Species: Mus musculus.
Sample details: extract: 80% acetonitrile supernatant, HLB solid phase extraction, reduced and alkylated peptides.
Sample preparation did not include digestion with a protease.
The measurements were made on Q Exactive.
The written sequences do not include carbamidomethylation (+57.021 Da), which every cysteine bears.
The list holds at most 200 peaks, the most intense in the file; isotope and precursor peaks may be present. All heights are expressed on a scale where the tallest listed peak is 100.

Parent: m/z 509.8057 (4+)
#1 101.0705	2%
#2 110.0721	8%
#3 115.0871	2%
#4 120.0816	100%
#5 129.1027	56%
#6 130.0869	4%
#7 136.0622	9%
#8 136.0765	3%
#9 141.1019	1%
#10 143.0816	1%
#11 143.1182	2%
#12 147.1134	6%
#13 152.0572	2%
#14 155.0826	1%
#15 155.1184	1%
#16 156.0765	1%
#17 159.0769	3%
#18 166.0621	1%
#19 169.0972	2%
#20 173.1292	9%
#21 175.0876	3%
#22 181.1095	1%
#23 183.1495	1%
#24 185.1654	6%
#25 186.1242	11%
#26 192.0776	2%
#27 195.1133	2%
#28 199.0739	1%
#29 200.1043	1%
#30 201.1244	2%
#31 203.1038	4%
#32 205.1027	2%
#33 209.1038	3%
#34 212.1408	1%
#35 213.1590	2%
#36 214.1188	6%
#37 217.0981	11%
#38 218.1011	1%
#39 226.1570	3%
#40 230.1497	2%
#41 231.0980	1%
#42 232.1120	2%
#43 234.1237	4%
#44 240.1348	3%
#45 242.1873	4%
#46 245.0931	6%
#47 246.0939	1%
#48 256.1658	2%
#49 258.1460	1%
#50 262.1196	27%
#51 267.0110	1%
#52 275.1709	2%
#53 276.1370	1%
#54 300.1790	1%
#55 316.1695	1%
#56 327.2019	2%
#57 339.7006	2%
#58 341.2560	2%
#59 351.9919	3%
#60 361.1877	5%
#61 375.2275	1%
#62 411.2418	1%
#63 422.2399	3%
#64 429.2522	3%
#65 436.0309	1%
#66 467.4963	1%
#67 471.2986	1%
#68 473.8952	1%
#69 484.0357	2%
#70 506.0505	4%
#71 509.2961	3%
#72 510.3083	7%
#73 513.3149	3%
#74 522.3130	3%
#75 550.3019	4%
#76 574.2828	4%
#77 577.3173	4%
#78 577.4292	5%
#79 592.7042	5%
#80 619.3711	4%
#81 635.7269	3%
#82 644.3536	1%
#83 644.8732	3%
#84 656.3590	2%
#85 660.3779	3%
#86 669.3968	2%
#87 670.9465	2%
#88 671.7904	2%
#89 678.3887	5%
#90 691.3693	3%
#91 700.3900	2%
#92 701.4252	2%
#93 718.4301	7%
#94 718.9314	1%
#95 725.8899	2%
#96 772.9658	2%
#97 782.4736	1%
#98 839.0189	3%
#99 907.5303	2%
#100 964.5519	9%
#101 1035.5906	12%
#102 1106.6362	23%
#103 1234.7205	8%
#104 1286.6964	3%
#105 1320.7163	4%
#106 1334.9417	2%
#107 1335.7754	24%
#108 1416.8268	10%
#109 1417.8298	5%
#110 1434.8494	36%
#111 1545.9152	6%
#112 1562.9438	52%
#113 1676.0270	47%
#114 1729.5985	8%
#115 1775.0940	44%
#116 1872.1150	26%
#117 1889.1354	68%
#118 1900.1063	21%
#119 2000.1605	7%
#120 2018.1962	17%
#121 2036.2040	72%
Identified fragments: 147.1134 is y1 | 275.1709 is y2 | 422.2399 is y3 | 550.3019 is y4 | 678.3887 is y5 | 339.7006 is y5(2+) | 907.5303 is y7 | 964.5519 is y8 | 1035.5906 is y9 | 1106.6362 is y10 | 1234.7205 is y11 | 1335.7754 is y12 | 1434.8494 is y13 | 1562.9438 is y14 | 1676.0270 is y15 | 1775.0940 is y16 | 1889.1354 is y17 | 262.1196 is b2 | 361.1877 is b3 | 701.4252 is b6 | 129.1027 is y1-H2O | 130.0869 is y1-NH3 | 258.1460 is y2-NH3 | 1416.8268 is y13-H2O | 1545.9152 is y14-NH3 | 772.9658 is y14-H2O(2+) | 245.0931 is b2-NH3 | 1872.1150 is b17-H2O | 234.1237 is a2 | 2036.2040 is precursor | 115.0871 is internal AA-CO | 143.0816 is internal AA | 159.0769 is internal GT | 173.1292 is internal VT-CO | 185.1654 is internal VL-CO | 186.1242 is internal NV-CO | 200.1043 is internal AAG | 201.1244 is internal VT | 212.1408 is internal TK-H2O | 213.1590 is internal VL | 214.1188 is internal NV | 230.1497 is internal TK | 242.1873 is internal LK | 276.1370 is internal QF | 327.2019 is internal NVL | 341.2560 is internal VLK | 101.0705 is Q immonium | 120.0816 is F immonium | 246.0939 is b2-NH3 13C | 1417.8298 is y13-H2O 13C
Ranked matches:
1. FNVLKVTKAAGTKKQFQK | 0.99
Chemical formula: C94H158N26O24
Calculated monoisotopic mass: 2035.1942 Da
Precursor error: -0.3 ppm
Cleavages seen: 16 of 17
Neutral mass: 2035.194 Da
Stretches of unproven order: T12-K13